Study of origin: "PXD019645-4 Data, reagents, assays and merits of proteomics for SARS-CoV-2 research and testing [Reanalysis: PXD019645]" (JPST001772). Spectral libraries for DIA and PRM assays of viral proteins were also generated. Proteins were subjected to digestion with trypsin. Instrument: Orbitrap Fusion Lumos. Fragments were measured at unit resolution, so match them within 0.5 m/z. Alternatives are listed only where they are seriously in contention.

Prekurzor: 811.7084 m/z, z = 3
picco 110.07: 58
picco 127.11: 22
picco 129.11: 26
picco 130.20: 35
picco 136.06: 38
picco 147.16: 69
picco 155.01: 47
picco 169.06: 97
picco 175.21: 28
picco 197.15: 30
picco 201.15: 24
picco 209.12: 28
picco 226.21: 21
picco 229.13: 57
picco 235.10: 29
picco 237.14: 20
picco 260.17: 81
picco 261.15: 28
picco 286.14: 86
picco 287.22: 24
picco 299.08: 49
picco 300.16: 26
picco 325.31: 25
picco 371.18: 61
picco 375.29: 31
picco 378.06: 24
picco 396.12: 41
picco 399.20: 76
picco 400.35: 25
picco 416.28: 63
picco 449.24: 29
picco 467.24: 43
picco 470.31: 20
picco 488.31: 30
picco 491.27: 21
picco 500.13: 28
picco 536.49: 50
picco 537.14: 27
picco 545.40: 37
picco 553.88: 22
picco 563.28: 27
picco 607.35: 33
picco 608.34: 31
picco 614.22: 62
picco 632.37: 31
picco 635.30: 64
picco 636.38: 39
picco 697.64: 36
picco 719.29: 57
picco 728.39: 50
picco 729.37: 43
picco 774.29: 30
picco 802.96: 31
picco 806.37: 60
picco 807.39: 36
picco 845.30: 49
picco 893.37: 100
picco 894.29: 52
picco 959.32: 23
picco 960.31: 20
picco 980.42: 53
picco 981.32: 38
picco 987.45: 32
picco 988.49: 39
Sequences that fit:
- EEHAFC(cam)ANLGPVQSSSSSEGLAR, 0.99
PTMs: carbamidomethylation on C6; Calculated mass: 2432.1027 Da; Matched intensity: 36%; Bond coverage: 14 of 22; Observed mass: 2432.103 Da
Fragment matches:
110.07 imm(H)
175.21 y1
209.12 y4^2
378.06 b3-18
396.12 b3
416.28 y4
449.24 b4-18
467.24 b4
545.40 y5
614.22 b5
632.37 y6
719.29 y7
774.29 b6
806.37 y8
807.39 y8+i
845.30 b7
893.37 y9
894.29 y9+i
959.32 b8
980.42 y10
981.32 y10+i